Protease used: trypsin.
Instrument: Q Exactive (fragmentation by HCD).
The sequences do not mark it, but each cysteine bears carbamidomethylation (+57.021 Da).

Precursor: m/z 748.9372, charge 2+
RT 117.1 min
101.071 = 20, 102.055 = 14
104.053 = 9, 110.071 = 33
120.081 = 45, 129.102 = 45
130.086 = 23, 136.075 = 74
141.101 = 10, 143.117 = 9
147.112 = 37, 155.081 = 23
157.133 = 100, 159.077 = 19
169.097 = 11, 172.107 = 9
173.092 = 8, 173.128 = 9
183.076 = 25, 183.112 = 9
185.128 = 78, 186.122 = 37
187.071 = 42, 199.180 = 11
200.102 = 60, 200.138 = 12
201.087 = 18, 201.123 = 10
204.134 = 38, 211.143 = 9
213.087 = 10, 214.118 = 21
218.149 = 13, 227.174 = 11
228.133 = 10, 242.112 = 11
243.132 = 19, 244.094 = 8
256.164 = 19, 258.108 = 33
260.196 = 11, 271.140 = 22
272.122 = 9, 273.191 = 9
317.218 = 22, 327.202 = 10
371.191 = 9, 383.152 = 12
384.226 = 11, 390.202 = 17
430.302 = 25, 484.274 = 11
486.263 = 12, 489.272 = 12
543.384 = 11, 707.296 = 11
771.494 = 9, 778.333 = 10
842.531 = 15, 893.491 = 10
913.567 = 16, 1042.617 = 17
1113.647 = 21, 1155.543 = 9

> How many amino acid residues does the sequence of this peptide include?
Its length is 15 residues.

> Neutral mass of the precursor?
1495.860 Da, obtained as 2 × (m/z − 1.00728).

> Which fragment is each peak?
imm. Q (101.071) | imm. E (102.055) | y1-18 (129.102) | y1-17 (130.086) | y1 (147.112) | a2 (157.133) | b2 (185.128) | y2-18 (186.122) | y2 (204.134) | b3 (256.164) | internal AAD (258.108) | internal AQA (271.140) | internal AEA (272.122) | y3 (317.218) | internal AADI (371.191) | b4 (384.226) | y4 (430.302) | y5 (543.384) | y7 (771.494) | y8 (842.531) | y9 (913.567) | y10 (1042.617) | y11 (1113.647)

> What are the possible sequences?
#1 AIAQAEAADIILLGK: confident

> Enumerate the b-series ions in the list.
b2, b3 and b4.

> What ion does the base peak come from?
m/z 157.133 represents a2, namely the first 2 residues (AI), charge 1+, minus CO.